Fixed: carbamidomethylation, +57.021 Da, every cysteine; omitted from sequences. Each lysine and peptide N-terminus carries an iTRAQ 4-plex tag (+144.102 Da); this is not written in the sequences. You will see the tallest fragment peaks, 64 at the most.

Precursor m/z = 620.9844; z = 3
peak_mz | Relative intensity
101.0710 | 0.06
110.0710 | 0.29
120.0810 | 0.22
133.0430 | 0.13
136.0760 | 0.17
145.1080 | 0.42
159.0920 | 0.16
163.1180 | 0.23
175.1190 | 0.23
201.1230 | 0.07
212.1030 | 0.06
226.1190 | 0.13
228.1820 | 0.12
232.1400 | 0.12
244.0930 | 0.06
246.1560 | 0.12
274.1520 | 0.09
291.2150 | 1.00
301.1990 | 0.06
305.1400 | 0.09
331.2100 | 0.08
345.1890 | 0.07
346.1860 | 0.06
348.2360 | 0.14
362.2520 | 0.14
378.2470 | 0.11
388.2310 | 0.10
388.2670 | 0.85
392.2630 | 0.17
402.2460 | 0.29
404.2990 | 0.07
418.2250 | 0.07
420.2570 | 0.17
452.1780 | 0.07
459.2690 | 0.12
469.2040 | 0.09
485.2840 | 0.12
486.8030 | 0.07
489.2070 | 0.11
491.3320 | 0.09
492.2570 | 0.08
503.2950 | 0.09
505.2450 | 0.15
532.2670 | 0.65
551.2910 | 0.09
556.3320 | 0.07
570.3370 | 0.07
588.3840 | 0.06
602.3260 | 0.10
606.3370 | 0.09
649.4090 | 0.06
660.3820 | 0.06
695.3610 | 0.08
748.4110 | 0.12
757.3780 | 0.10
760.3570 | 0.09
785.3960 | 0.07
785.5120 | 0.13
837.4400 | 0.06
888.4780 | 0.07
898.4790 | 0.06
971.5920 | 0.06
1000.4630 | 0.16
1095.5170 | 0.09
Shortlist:
  CLNPQQDICSLPK [good]
Theoretical neutral mass: 1859.9477 Da
Matched intensity: 40%
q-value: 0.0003
From protein: Eppin (Eppin, Q9DA01)
Position in protein: 69-81
Taxon: Mus musculus
Fragment annotation: {"Imm-Q": 101.07, "Imm-C(cam)": 133.04, "tag ion": 145.11, "y1+": 291.22, "b1+": 305.14, "y2+": 388.27, "b2+": 418.23, "int. PQQD": 469.20, "b3+": 532.27, "y4+": 588.38, "y5+": 748.41, "b5+": 757.38, "b7+": 1000.46}

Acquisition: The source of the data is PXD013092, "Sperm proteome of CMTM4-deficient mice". The origin of the sample is Mus musculus. Experimental condition: material: sperm; itraq mix: Cmtm4 knockout and wild type. Protease for the digest: trypsin. Tandem mass spectra were obtained on Q Exactive.